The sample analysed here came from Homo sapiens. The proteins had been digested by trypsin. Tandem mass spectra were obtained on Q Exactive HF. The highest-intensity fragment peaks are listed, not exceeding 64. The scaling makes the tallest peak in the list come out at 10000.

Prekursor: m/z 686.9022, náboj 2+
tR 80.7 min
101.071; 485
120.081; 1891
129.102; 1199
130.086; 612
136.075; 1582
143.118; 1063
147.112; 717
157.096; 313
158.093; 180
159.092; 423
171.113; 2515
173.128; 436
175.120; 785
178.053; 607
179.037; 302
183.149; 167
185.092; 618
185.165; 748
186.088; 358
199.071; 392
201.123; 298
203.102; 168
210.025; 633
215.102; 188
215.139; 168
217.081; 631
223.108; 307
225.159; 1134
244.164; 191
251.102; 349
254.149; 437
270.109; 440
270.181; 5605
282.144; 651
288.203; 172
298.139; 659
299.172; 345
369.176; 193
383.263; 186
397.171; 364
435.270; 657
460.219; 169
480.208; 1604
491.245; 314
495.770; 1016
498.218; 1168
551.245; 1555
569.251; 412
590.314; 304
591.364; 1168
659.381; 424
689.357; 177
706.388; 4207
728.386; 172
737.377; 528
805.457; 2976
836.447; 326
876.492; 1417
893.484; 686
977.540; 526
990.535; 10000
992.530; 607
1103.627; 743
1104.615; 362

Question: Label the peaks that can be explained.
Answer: 175.120 (y1 +R), 659.381 (y6), 893.484 (y8 +SF), 990.535 (y9 +P), 495.770 (y9 2+), 1103.627 (y10 +I), 171.113 (b2 +GI), 270.181 (b3 +V), 383.263 (b4 +I), 158.093 (y1-NH3), 143.118 (a2), 157.096 (internal PS-CO), 185.092 (internal PS), 215.139 (internal LT), 460.219 (internal PSFQ), 101.071 (immonium Q), 120.081 (immonium F)

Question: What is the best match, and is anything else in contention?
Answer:
  GIVIPSFQALTAR [confident, 99%]

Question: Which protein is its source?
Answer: Apolipoprotein B-100 (APOB, P04114), residues 3874 to 3886.

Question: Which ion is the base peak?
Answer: That's y9 at m/z 990.535, in other words the last 9 residues (PSFQALTAR), charge 1+.

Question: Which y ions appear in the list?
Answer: y1, y6, y8, y9 and y10.